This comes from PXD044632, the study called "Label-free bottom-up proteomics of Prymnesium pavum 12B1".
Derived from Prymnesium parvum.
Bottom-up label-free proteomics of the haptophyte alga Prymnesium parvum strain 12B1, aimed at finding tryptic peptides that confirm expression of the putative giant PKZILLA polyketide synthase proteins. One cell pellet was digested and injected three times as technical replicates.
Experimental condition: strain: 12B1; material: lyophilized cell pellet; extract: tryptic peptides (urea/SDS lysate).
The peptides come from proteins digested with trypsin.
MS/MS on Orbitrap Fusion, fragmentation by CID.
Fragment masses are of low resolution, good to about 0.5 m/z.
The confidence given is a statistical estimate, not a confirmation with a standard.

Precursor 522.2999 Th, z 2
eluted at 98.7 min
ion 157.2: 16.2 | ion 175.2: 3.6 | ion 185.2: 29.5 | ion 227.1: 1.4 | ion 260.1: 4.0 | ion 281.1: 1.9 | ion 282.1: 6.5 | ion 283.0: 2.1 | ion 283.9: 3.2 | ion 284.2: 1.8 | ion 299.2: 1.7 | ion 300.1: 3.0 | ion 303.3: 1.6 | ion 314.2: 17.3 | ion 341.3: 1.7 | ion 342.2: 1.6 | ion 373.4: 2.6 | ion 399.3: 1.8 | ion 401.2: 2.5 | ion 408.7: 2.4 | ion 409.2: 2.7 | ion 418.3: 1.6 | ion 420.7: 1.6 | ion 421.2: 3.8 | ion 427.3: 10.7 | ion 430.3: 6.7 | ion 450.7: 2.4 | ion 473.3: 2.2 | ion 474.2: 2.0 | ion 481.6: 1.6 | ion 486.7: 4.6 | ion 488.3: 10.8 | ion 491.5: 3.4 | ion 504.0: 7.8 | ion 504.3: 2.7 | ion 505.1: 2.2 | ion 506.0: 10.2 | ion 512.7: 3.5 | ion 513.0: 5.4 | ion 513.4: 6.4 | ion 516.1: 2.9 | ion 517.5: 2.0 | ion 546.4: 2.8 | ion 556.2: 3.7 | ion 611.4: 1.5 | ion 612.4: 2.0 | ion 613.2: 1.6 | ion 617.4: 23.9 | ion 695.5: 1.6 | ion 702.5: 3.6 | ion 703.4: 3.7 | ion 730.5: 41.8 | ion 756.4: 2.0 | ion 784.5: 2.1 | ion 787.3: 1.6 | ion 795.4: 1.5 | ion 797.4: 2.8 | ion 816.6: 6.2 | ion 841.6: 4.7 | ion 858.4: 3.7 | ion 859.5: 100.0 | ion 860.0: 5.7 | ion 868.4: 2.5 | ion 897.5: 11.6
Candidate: ALELEDLIK, near certain
PTMs: none
Elemental formula: C47H82N10O16
Calculated monoisotopic mass: 1042.5910 Da
Precursor error: -5.5 ppm
Intensity explained: 66%
Protein match: J domain-containing protein (AB1Y20_007407, A0AB34IV75)
Position in protein: 364-372
Protein's organism: Prymnesium parvum
Neutral mass: 1042.585 Da
Residues whose order the peaks leave open: A1-L2
Peak annotations: y2 at 260.1 | y3 at 373.4 | y4 at 488.3 | y5 at 617.4 | y6 at 730.5 | y7 at 859.5 | y7²⁺ at 430.3 | b2 at 185.2 | b3 at 314.2 | b4 at 427.3 | b5 at 556.2 | b7 at 784.5 | b8 at 897.5 | y7-H2O at 841.6 | b4-H2O at 409.2 | a2 at 157.2